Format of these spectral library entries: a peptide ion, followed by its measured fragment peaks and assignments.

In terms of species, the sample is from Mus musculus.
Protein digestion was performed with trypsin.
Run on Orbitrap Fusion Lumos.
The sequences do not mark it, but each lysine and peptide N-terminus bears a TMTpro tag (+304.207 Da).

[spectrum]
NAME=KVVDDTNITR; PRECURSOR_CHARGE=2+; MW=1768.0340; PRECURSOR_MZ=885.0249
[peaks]
- pic 110.071 intensité 0.018
- pic 112.087 intensité 0.016 <Imm-R-NH3>
- pic 138.055 intensité 0.208
- pic 144.066 intensité 0.016
- pic 148.987 intensité 0.012
- pic 152.047 intensité 0.012
- pic 156.534 intensité 0.012
- pic 158.092 intensité 0.027 <y(1)-NH3>
- pic 161.670 intensité 0.011
- pic 164.270 intensité 0.013
- pic 168.065 intensité 0.040
- pic 168.595 intensité 0.013
- pic 175.119 intensité 0.216 <y(1)>
- pic 178.300 intensité 0.019
- pic 179.170 intensité 0.026
- pic 186.076 intensité 0.027
- pic 204.087 intensité 0.050
- pic 209.421 intensité 0.013
- pic 216.098 intensité 0.025 <int TN>
- pic 230.170 intensité 0.167
- pic 232.177 intensité 0.039
- pic 259.140 intensité 0.032 <y(2)-NH3>
- pic 276.166 intensité 0.040 <y(2)>
- pic 305.215 intensité 0.079 <intact tag>
- pic 329.181 intensité 0.019 <int TNI>
- pic 367.148 intensité 0.014
- pic 372.224 intensité 0.018 <y(3)-NH3>
- pic 388.288 intensité 0.024
- pic 389.251 intensité 0.027 <y(3)>
- pic 390.304 intensité 0.017
- pic 393.076 intensité 0.017
- pic 446.224 intensité 0.016
- pic 451.321 intensité 0.047
- pic 468.327 intensité 0.019
- pic 486.267 intensité 0.056 <y(4)-NH3>
- pic 503.294 intensité 0.055 <y(4)>
- pic 507.981 intensité 0.014
- pic 524.291 intensité 0.018
- pic 525.843 intensité 0.024
- pic 560.315 intensité 0.072
- pic 586.327 intensité 0.021 <y(5)-H2O>
- pic 604.342 intensité 1.000 <y(5)>
- pic 621.395 intensité 0.560
- pic 633.883 intensité 0.041 <b(6) 2+>
- pic 675.342 intensité 0.046
- pic 676.451 intensité 0.019
- pic 681.900 intensité 0.033 <b(7)-H2O 2+>
- pic 694.387 intensité 0.029
- pic 701.358 intensité 0.034 <y(6)-H2O>
- pic 709.524 intensité 0.033 <a(1)>
- pic 719.369 intensité 0.794 <y(6)>
- pic 733.445 intensité 0.031
- pic 737.518 intensité 0.160 <b(1)>
- pic 747.445 intensité 0.079 <b(8) 2+>
- pic 756.095 intensité 0.018
- pic 778.755 intensité 0.019
- pic 780.533 intensité 0.022
- pic 785.480 intensité 0.018
- pic 789.423 intensité 0.092
- pic 817.371 intensité 0.035 <y(7)-NH3>
- pic 834.397 intensité 0.079 <y(7)>
- pic 836.585 intensité 0.054 <b(2)>
- pic 876.015 intensité 0.032 <precursor-H2O 2+>
- pic 891.542 intensité 0.025
- pic 896.562 intensité 0.018
- pic 933.467 intensité 0.052 <y(8)>
- pic 935.654 intensité 0.065 <b(3)>
- pic 1004.572 intensité 0.024
- pic 1032.532 intensité 0.121 <y(9)>
- pic 1050.679 intensité 0.169 <b(4)>
- pic 1165.708 intensité 0.191 <b(5)>
- pic 1225.679 intensité 0.030
- pic 1332.738 intensité 0.020
- pic 1352.799 intensité 0.024 <a(7)>
- pic 1365.727 intensité 0.025
- pic 1380.799 intensité 0.189 <b(7)>
- pic 1457.835 intensité 0.032
- pic 1464.833 intensité 0.065
- pic 1493.885 intensité 0.026 <b(8)>
- pic 1521.849 intensité 0.024
- pic 1536.868 intensité 0.059
- pic 1539.881 intensité 0.090
- pic 1548.871 intensité 0.033
- pic 1552.881 intensité 0.036
- pic 1564.887 intensité 0.043
- pic 1569.897 intensité 0.056
- pic 1576.869 intensité 0.023
- pic 1589.887 intensité 0.018
- pic 1590.880 intensité 0.101
- pic 1594.931 intensité 0.035 <b(9)>
- pic 1607.905 intensité 0.336
- pic 1608.905 intensité 0.895
- pic 1609.100 intensité 0.016
- pic 1614.176 intensité 0.024
- pic 1636.896 intensité 0.029
- pic 1725.017 intensité 0.058
- pic 1752.021 intensité 0.119
Assignment confidence: 99%

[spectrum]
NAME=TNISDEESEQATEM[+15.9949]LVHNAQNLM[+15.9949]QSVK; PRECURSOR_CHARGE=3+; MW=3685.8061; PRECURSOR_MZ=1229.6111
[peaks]
- pic 110.071 intensité 0.204 <Imm-H>
- pic 217.081 intensité 0.051 <int ES>
- pic 230.169 intensité 0.277
- pic 233.179 intensité 0.143
- pic 252.108 intensité 0.076 <int HN>
- pic 305.213 intensité 0.216 <intact tag>
- pic 319.193 intensité 0.117
- pic 323.145 intensité 0.072 <int HNA>
- pic 362.235 intensité 0.062
- pic 378.131 intensité 0.057 <int TEM[+15.9949]>
- pic 388.287 intensité 0.066
- pic 406.260 intensité 0.292 <b(1)>
- pic 451.318 intensité 1.000 <y(1)>
- pic 451.353 intensité 0.061
- pic 465.298 intensité 0.088
- pic 502.291 intensité 0.058 <b(2)-H2O>
- pic 520.303 intensité 0.307 <b(2)>
- pic 548.334 intensité 0.085
- pic 550.385 intensité 0.241 <y(2)>
- pic 605.391 intensité 0.217 <a(3)>
- pic 612.330 intensité 0.057
- pic 633.387 intensité 0.484 <b(3)>
- pic 637.418 intensité 0.453 <y(3)>
- pic 720.418 intensité 0.228 <b(4)>
- pic 746.343 intensité 0.063
- pic 747.466 intensité 0.058 <y(4)-H2O>
- pic 765.476 intensité 0.239 <y(4)>
- pic 835.445 intensité 0.588 <b(5)>
- pic 848.512 intensité 0.350 <y(5)-CH4SO>
- pic 889.425 intensité 0.066
- pic 912.510 intensité 0.217 <y(5)>
- pic 915.494 intensité 0.064
- pic 961.593 intensité 0.151 <y(6)-CH4SO>
- pic 964.487 intensité 0.361 <b(6)>
- pic 1025.593 intensité 0.076 <y(6)>
- pic 1075.526 intensité 0.051 <b(7)-H2O>
- pic 1075.637 intensité 0.161 <y(7)-CH4SO>
- pic 1077.514 intensité 0.062
- pic 1086.521 intensité 0.142
- pic 1093.529 intensité 0.535 <b(7)>
- pic 1117.095 intensité 0.052
- pic 1118.524 intensité 0.058
- pic 1139.635 intensité 0.134 <y(7)>
- pic 1162.551 intensité 0.063 <b(8)-H2O>
- pic 1166.166 intensité 0.060
- pic 1176.263 intensité 0.062
- pic 1180.566 intensité 0.231 <b(8)>
- pic 1181.271 intensité 0.064
- pic 1186.933 intensité 0.097
- pic 1196.920 intensité 0.085
- pic 1198.149 intensité 0.154
- pic 1202.595 intensité 0.116
- pic 1203.695 intensité 0.105 <y(8)-CH4SO>
- pic 1208.264 intensité 0.054 <precursor-CH4SO 3+>
- pic 1211.061 intensité 0.084
- pic 1223.945 intensité 0.062
- pic 1267.692 intensité 0.100 <y(8)>
- pic 1274.731 intensité 0.206 <y(9)-CH4SO>
- pic 1291.593 intensité 0.210 <b(9)-H2O>
- pic 1309.601 intensité 0.337 <b(9)>
- pic 1332.107 intensité 0.104
- pic 1338.725 intensité 0.083 <y(9)>
- pic 1365.698 intensité 0.053
- pic 1371.743 intensité 0.072
- pic 1388.775 intensité 0.221 <y(10)-CH4SO>
- pic 1389.152 intensité 0.068
- pic 1395.188 intensité 0.068
- pic 1398.181 intensité 0.053
- pic 1409.663 intensité 0.061 <a(10)>
- pic 1437.660 intensité 0.278 <b(10)>
- pic 1452.772 intensité 0.125 <y(10)>
- pic 1505.707 intensité 0.074
- pic 1508.697 intensité 0.395 <b(11)>
- pic 1525.835 intensité 0.377 <y(11)-CH4SO>
- pic 1569.731 intensité 0.053
- pic 1589.834 intensité 0.375 <y(11)>
- pic 1609.735 intensité 0.214 <b(12)>
- pic 1659.818 intensité 0.050
- pic 1660.870 intensité 0.061
- pic 1717.825 intensité 0.054
- pic 1720.778 intensité 0.080 <b(13)-H2O>
- pic 1723.823 intensité 0.067
- pic 1738.783 intensité 0.140 <b(13)>
- pic 1821.790 intensité 0.061
- pic 1886.010 intensité 0.050
- pic 2285.073 intensité 0.079 <b(18)-CH4SO>
- pic 2357.099 intensité 0.077
- pic 2485.195 intensité 0.050
- pic 2549.182 intensité 0.053
- pic 2599.223 intensité 0.070
- pic 2711.269 intensité 0.058
- pic 3382.640 intensité 0.091
- pic 3398.670 intensité 0.099
- pic 3451.675 intensité 0.112
- pic 3463.657 intensité 0.150
- pic 3553.740 intensité 0.061
- pic 3559.801 intensité 0.374
- pic 3606.781 intensité 0.329
- pic 3623.798 intensité 0.719
- pic 3670.780 intensité 0.172
Assignment confidence: 99%

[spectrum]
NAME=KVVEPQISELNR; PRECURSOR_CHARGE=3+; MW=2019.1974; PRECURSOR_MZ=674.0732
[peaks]
- pic 110.071 intensité 0.093
- pic 115.086 intensité 0.048
- pic 142.086 intensité 0.049
- pic 158.092 intensité 0.058 <y(1)-NH3>
- pic 173.074 intensité 0.099
- pic 175.119 intensité 0.319 <y(1)>
- pic 197.128 intensité 0.052
- pic 221.078 intensité 0.347
- pic 226.119 intensité 0.148
- pic 230.170 intensité 0.320
- pic 241.082 intensité 0.227
- pic 243.134 intensité 0.066
- pic 249.073 intensité 0.067
- pic 259.092 intensité 0.148
- pic 271.129 intensité 0.528
- pic 305.214 intensité 0.245 <intact tag>
- pic 322.187 intensité 0.096
- pic 323.225 intensité 0.108
- pic 369.263 intensité 0.241 <b(1) 2+>
- pic 372.153 intensité 0.057
- pic 382.160 intensité 0.080
- pic 388.289 intensité 0.203
- pic 400.172 intensité 0.279
- pic 402.246 intensité 0.213 <y(3)>
- pic 418.298 intensité 0.051
- pic 433.201 intensité 0.068
- pic 451.320 intensité 0.336
- pic 461.303 intensité 0.052
- pic 471.205 intensité 0.071
- pic 530.324 intensité 0.048
- pic 545.270 intensité 0.050
- pic 548.338 intensité 0.121
- pic 557.302 intensité 0.073
- pic 565.363 intensité 0.236
- pic 576.378 intensité 0.049
- pic 591.804 intensité 0.066
- pic 614.295 intensité 0.163
- pic 618.320 intensité 0.142 <y(5)>
- pic 623.804 intensité 0.053
- pic 668.406 intensité 0.073
- pic 668.735 intensité 0.175
- pic 676.449 intensité 0.063
- pic 681.467 intensité 0.073
- pic 709.522 intensité 0.076 <a(1)>
- pic 712.399 intensité 0.096
- pic 727.380 intensité 0.102
- pic 730.353 intensité 0.051
- pic 731.406 intensité 0.162 <y(6)>
- pic 744.857 intensité 0.065
- pic 759.432 intensité 0.237
- pic 775.517 intensité 0.048
- pic 780.378 intensité 0.082
- pic 804.488 intensité 0.051
- pic 808.590 intensité 0.051 <a(2)>
- pic 809.982 intensité 0.054 <b(9) 2+>
- pic 810.489 intensité 0.109
- pic 823.433 intensité 0.159
- pic 836.585 intensité 0.192 <b(2)>
- pic 841.446 intensité 0.057 <y(7)-H2O>
- pic 854.403 intensité 0.077
- pic 856.438 intensité 0.059
- pic 859.003 intensité 0.089
- pic 887.515 intensité 0.056
- pic 903.555 intensité 0.051
- pic 906.569 intensité 0.062
- pic 907.659 intensité 0.103 <a(3)>
- pic 916.530 intensité 0.053
- pic 930.036 intensité 0.127
- pic 932.141 intensité 0.052
- pic 935.653 intensité 0.238 <b(3)>
- pic 939.486 intensité 0.059 <y(8)-NH3>
- pic 956.517 intensité 1.000 <y(8)>
- pic 970.481 intensité 0.210
- pic 1036.701 intensité 0.048 <a(4)>
- pic 1064.697 intensité 0.596 <b(4)>
- pic 1075.560 intensité 0.052
- pic 1081.507 intensité 0.069
- pic 1085.558 intensité 0.227 <y(9)>
- pic 1098.522 intensité 0.052
- pic 1099.521 intensité 0.204
- pic 1184.630 intensité 0.206 <y(10)>
- pic 1187.526 intensité 0.059
- pic 1187.663 intensité 0.057
- pic 1190.540 intensité 0.087
- pic 1192.677 intensité 0.059
- pic 1260.658 intensité 0.140
- pic 1283.696 intensité 0.192 <y(11)>
- pic 1289.810 intensité 0.187 <b(6)>
- pic 1329.859 intensité 0.061
- pic 1402.896 intensité 0.111 <b(7)>
- pic 1635.922 intensité 0.051
- pic 1680.913 intensité 0.057
- pic 1688.919 intensité 0.052
- pic 1692.941 intensité 0.052
- pic 1697.927 intensité 0.081
- pic 1698.939 intensité 0.241
- pic 1728.938 intensité 0.075
- pic 1791.035 intensité 0.085
- pic 1843.055 intensité 0.072
- pic 1860.072 intensité 0.811
Assignment confidence: 99%

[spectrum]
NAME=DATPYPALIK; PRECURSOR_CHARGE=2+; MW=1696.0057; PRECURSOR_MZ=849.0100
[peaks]
- pic 110.071 intensité 0.037
- pic 169.097 intensité 0.055
- pic 175.118 intensité 0.104
- pic 175.156 intensité 0.031
- pic 179.169 intensité 0.034
- pic 195.619 intensité 0.028
- pic 197.128 intensité 0.028
- pic 221.190 intensité 0.028
- pic 222.156 intensité 0.027
- pic 230.170 intensité 0.431
- pic 232.176 intensité 0.049
- pic 233.179 intensité 0.185
- pic 244.093 intensité 0.034
- pic 248.193 intensité 0.032
- pic 255.315 intensité 0.027
- pic 255.496 intensité 0.025
- pic 261.123 intensité 0.030
- pic 282.180 intensité 0.063 <int PAL>
- pic 305.214 intensité 0.240 <intact tag>
- pic 321.210 intensité 0.051
- pic 322.996 intensité 0.026
- pic 323.225 intensité 0.044
- pic 348.257 intensité 0.101
- pic 353.586 intensité 0.028
- pic 374.247 intensité 0.028
- pic 376.251 intensité 0.265
- pic 383.004 intensité 0.026
- pic 388.287 intensité 0.141
- pic 390.175 intensité 0.035
- pic 393.277 intensité 0.045
- pic 420.240 intensité 0.292 <b(1)>
- pic 430.216 intensité 0.041
- pic 450.315 intensité 0.033
- pic 451.319 intensité 1.000 <y(1)>
- pic 476.315 intensité 0.034
- pic 491.277 intensité 0.222 <b(2)>
- pic 504.309 intensité 0.262
- pic 548.298 intensité 0.062
- pic 549.873 intensité 0.031
- pic 564.328 intensité 0.079 <a(3)>
- pic 564.403 intensité 0.344 <y(2)>
- pic 589.397 intensité 0.082
- pic 592.324 intensité 0.455 <b(3)>
- pic 616.392 intensité 0.028
- pic 617.394 intensité 0.199
- pic 644.369 intensité 0.043
- pic 671.351 intensité 0.031
- pic 675.436 intensité 0.046
- pic 677.488 intensité 0.087 <y(3)>
- pic 680.425 intensité 0.046
- pic 685.438 intensité 0.053
- pic 689.382 intensité 0.035 <b(4)>
- pic 692.461 intensité 0.114
- pic 718.441 intensité 0.047
- pic 746.435 intensité 0.392
- pic 748.529 intensité 0.037 <y(4)>
- pic 806.503 intensité 0.151
- pic 819.705 intensité 0.031
- pic 824.443 intensité 0.076 <a(5)>
- pic 834.414 intensité 0.029
- pic 845.575 intensité 0.344 <y(5)>
- pic 852.440 intensité 0.202 <b(5)>
- pic 865.507 intensité 0.044
- pic 880.424 intensité 0.046
- pic 893.504 intensité 0.149
- pic 910.528 intensité 0.031
- pic 951.577 intensité 0.034
- pic 953.571 intensité 0.167
- pic 979.564 intensité 0.054
- pic 1007.542 intensité 0.214
- pic 1009.646 intensité 0.040
- pic 1016.441 intensité 0.050
- pic 1020.531 intensité 0.071 <b(7)>
- pic 1024.572 intensité 0.124
- pic 1082.613 intensité 0.151
- pic 1087.568 intensité 0.040
- pic 1105.689 intensité 0.131 <y(7)>
- pic 1106.692 intensité 0.316
- pic 1134.614 intensité 0.136
- pic 1135.604 intensité 0.313
- pic 1152.451 intensité 0.031
- pic 1195.693 intensité 0.104
- pic 1203.675 intensité 0.033
- pic 1231.661 intensité 0.039
- pic 1247.699 intensité 0.091
- pic 1248.693 intensité 0.212
- pic 1266.699 intensité 0.047
- pic 1276.661 intensité 0.030
- pic 1278.776 intensité 0.041
- pic 1305.738 intensité 0.036
- pic 1323.754 intensité 0.098
- pic 1394.801 intensité 0.054
- pic 1469.842 intensité 0.087
- pic 1520.844 intensité 0.045
- pic 1524.883 intensité 0.050
- pic 1526.857 intensité 0.060
- pic 1536.871 intensité 0.116
- pic 1537.870 intensité 0.331
- pic 1540.881 intensité 0.209
- pic 1679.992 intensité 0.042
Assignment confidence: 99%

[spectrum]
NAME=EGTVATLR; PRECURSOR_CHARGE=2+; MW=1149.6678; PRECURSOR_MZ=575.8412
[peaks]
- pic 112.087 intensité 0.022 <Imm-R-NH3>
- pic 115.086 intensité 0.018
- pic 116.070 intensité 0.027
- pic 156.113 intensité 0.037
- pic 158.092 intensité 0.110 <y(1)-NH3>
- pic 173.092 intensité 0.019 <int AT>
- pic 173.149 intensité 0.018
- pic 175.119 intensité 0.593 <y(1)>
- pic 175.128 intensité 0.021
- pic 179.169 intensité 0.019
- pic 187.144 intensité 0.061 <int TL-CO>
- pic 215.138 intensité 0.048 <int TL>
- pic 230.170 intensité 0.200
- pic 232.140 intensité 0.046
- pic 232.176 intensité 0.028
- pic 233.179 intensité 0.071
- pic 254.149 intensité 0.024
- pic 268.165 intensité 0.022
- pic 271.176 intensité 0.137 <y(2)-NH3>
- pic 288.203 intensité 0.064 <y(2)>
- pic 305.214 intensité 0.100 <intact tag>
- pic 323.224 intensité 0.014
- pic 337.194 intensité 0.053
- pic 348.256 intensité 0.046
- pic 354.214 intensité 0.015
- pic 371.241 intensité 0.016 <y(3)-H2O>
- pic 372.223 intensité 0.089 <y(3)-NH3>
- pic 376.250 intensité 0.182
- pic 388.287 intensité 0.020
- pic 389.249 intensité 0.030 <y(3)>
- pic 404.282 intensité 0.015
- pic 406.261 intensité 0.037 <a(1)>
- pic 412.219 intensité 0.022
- pic 418.295 intensité 0.014
- pic 425.248 intensité 0.021
- pic 432.242 intensité 0.031
- pic 434.256 intensité 0.178 <b(1)>
- pic 443.259 intensité 0.043 <y(4)-NH3>
- pic 445.257 intensité 0.014
- pic 447.288 intensité 0.119
- pic 451.318 intensité 0.071
- pic 460.286 intensité 0.059 <y(4)>
- pic 463.282 intensité 0.014 <a(2)>
- pic 465.781 intensité 0.030
- pic 491.277 intensité 0.044 <b(2)>
- pic 504.221 intensité 0.013
- pic 508.340 intensité 0.064
- pic 518.359 intensité 0.023
- pic 522.352 intensité 0.021
- pic 525.299 intensité 0.015
- pic 542.850 intensité 0.015
- pic 544.341 intensité 0.014
- pic 546.355 intensité 0.206
- pic 558.324 intensité 0.015
- pic 559.355 intensité 0.060 <y(5)>
- pic 564.329 intensité 0.022 <a(3)>
- pic 592.324 intensité 0.281 <b(3)>
- pic 605.392 intensité 0.318
- pic 609.388 intensité 0.021
- pic 642.389 intensité 0.015 <y(6)-H2O>
- pic 647.367 intensité 0.014
- pic 660.399 intensité 0.025 <y(6)>
- pic 663.396 intensité 0.053 <a(4)>
- pic 673.389 intensité 0.039
- pic 691.391 intensité 0.363 <b(4)>
- pic 699.415 intensité 0.017 <y(7)-H2O>
- pic 704.460 intensité 0.027
- pic 708.365 intensité 0.014
- pic 717.423 intensité 0.464 <y(7)>
- pic 744.421 intensité 0.015 <b(5)-H2O>
- pic 762.350 intensité 0.019
- pic 762.428 intensité 0.417 <b(5)>
- pic 775.497 intensité 0.132
- pic 819.450 intensité 0.064
- pic 834.447 intensité 0.013
- pic 835.480 intensité 0.027 <a(6)>
- pic 839.455 intensité 0.016
- pic 845.466 intensité 0.267 <b(6)-H2O>
- pic 863.474 intensité 0.298 <b(6)>
- pic 903.489 intensité 0.038
- pic 918.497 intensité 0.065
- pic 921.507 intensité 0.172
- pic 921.598 intensité 0.016
- pic 928.483 intensité 0.014
- pic 930.493 intensité 0.024
- pic 932.521 intensité 0.030
- pic 934.512 intensité 0.035
- pic 945.506 intensité 0.033
- pic 946.508 intensité 0.086
- pic 948.558 intensité 0.017
- pic 949.521 intensité 0.052
- pic 958.544 intensité 0.064 <b(7)-H2O>
- pic 960.499 intensité 0.013
- pic 971.519 intensité 0.029
- pic 972.511 intensité 0.161
- pic 989.533 intensité 1.000
- pic 1017.529 intensité 0.048
- pic 1088.637 intensité 0.018
- pic 1106.645 intensité 0.196
- pic 1132.662 intensité 0.138
Assignment confidence: 99%